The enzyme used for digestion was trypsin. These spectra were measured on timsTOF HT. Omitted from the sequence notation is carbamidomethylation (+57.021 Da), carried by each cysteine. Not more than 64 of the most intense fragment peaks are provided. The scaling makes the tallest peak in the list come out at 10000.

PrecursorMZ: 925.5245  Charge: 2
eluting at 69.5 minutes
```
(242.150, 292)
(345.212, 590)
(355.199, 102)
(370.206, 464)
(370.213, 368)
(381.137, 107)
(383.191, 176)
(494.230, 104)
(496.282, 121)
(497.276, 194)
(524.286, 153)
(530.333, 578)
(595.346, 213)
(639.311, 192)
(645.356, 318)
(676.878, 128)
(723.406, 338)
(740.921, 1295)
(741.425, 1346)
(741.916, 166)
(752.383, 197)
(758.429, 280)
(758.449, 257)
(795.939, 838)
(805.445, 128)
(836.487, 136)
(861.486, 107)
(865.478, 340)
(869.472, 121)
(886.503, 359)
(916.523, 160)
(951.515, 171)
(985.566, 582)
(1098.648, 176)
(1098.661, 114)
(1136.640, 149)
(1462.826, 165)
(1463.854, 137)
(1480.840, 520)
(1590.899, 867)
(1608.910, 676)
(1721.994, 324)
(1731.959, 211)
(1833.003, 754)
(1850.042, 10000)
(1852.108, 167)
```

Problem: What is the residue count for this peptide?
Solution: 18 residues.

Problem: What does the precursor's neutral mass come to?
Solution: Multiplying (m/z − 1.00728) by 2 gives a neutral mass of 1849.034 Da.

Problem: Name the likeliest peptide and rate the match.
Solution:
1) AGIQPGDLIVQIDGKPTK - secure

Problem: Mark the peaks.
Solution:
mz,ion
345.21,y(3)
530.33,y(5)
645.36,y(6)
758.45,y(7)
886.50,y(8)
985.57,y(9)
1098.65,y(10)
1480.84,y(14)
740.92,y(14)++
1608.91,y(15)
1721.99,y(16)
861.49,y(16)++
242.15,b(3)
370.21,b(4)
524.29,b(6)
639.31,b(7)
752.38,b(8)
865.48,b(9)
741.43,y(7)-NH3
869.47,y(8)-NH3
1462.83,y(14)-H2O
1590.90,y(15)-H2O
795.94,y(15)-H2O++
916.52,precursor-H2O++
1850.04,precursor
383.19,internal PGDL
595.35,internal PGDLIV

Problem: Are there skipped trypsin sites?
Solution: It has none.